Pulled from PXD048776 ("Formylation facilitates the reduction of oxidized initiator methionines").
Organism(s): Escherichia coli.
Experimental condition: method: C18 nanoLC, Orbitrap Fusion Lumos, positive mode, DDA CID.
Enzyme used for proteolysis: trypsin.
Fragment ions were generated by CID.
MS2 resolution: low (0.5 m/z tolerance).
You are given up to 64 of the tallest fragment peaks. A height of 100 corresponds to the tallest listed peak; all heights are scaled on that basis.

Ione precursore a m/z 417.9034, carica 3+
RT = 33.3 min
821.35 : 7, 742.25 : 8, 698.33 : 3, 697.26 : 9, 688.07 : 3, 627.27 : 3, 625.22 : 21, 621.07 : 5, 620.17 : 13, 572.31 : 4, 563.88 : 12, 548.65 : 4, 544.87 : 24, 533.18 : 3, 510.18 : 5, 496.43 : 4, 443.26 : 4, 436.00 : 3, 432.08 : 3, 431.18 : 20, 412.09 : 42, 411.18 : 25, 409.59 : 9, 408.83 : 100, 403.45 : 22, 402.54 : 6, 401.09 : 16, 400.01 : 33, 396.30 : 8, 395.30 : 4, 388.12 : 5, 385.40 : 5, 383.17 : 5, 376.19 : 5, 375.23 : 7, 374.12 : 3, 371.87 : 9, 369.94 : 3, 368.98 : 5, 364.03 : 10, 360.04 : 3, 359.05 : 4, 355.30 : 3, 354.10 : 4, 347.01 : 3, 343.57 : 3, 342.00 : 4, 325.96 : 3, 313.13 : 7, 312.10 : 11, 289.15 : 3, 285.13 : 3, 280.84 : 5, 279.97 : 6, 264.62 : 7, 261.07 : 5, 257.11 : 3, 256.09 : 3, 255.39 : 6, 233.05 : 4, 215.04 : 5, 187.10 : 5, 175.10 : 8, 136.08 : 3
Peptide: [Delta:H(2)C(2)]-HPAVPVDVVHR
How sure: fair
Annotation:
  136.08 a_1
  175.10 y_1
  233.05 a_2
  261.07 b_2
  264.62 b_5++
  312.10 y_2
  371.87 b_7++
  411.18 y_3
  412.09 parent-H2O+++
  431.18 b_4
  432.08 b_4 M+1
  544.87 y_10++
  625.22 y_5
  627.27 b_6
  742.25 b_7
  821.35 y_7